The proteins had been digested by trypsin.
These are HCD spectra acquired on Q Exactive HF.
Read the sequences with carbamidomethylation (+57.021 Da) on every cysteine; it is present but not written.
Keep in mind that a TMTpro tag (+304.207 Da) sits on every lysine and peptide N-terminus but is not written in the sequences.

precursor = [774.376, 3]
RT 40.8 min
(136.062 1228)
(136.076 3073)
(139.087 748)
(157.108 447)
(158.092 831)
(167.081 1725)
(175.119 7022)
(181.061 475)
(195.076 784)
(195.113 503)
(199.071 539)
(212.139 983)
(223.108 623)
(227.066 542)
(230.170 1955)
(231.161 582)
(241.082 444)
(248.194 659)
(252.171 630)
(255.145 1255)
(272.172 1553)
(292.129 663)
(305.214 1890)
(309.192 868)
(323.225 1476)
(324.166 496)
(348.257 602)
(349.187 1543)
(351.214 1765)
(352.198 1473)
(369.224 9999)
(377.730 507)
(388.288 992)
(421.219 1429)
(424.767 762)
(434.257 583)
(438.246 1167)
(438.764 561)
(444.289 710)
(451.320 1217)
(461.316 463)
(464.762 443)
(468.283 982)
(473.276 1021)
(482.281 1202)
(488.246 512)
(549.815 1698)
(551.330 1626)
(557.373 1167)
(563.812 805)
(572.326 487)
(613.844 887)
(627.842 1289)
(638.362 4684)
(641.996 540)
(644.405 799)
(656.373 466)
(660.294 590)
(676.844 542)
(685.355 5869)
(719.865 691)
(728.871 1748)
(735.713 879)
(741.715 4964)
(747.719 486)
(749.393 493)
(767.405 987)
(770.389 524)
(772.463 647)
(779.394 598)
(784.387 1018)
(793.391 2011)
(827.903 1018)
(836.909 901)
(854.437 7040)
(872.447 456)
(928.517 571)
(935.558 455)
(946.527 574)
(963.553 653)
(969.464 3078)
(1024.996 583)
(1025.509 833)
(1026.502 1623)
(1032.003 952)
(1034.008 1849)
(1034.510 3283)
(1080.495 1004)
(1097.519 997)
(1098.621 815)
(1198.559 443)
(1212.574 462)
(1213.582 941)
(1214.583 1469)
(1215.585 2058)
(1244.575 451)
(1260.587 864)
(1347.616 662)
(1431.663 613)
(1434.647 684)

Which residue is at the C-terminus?
R = arginine.

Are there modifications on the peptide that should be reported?
Yes, this peptide carries phosphorylation on S14.

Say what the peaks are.
175.119	y1 +R
272.172	y2 +P
369.224	y3 +P
461.316	b1 +R
231.161	b1++
438.764	b5++
963.553	b6 +S
482.281	b6++
563.812	b7++ +Y
627.842	b8++ +Q
685.355	b9++ +D
728.871	b10++ +S
793.391	b11++ +E
836.909	b12++ +S
157.108	y1-H2O
158.092	y1-NH3
255.145	y2-NH3
351.214	y3-H2O
352.198	y3-NH3
438.246	y4-H3PO4
551.330	y5-H3PO4
638.362	y6-H3PO4
767.405	y7-H3PO4
854.437	y8-H3PO4
969.464	y9-H3PO4
1097.519	y10-H3PO4
1260.587	y11-H3PO4
1347.616	y12-H3PO4
1434.647	y13-H3PO4
557.373	b2-NH3
644.405	b3-NH3
772.463	b4-NH3
946.527	b6-NH3
473.276	b6-H2O++
676.844	b9-NH3++
719.865	b10-H2O++
784.387	b11-H2O++
827.903	b12-H2O++
935.558	a6
741.715	precursor-H3PO4+++
195.113	int PP
292.129	int YQ
136.076	imm. Y
305.214	intact tag

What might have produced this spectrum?
* RLSQSSYQDSESLS(ph)PPR	confident, 99%

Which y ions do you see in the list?
y1, y2 and y3.

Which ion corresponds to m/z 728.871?
m/z 728.871 = b10++; the first 10 residues (RLSQSSYQDS), charge 2+.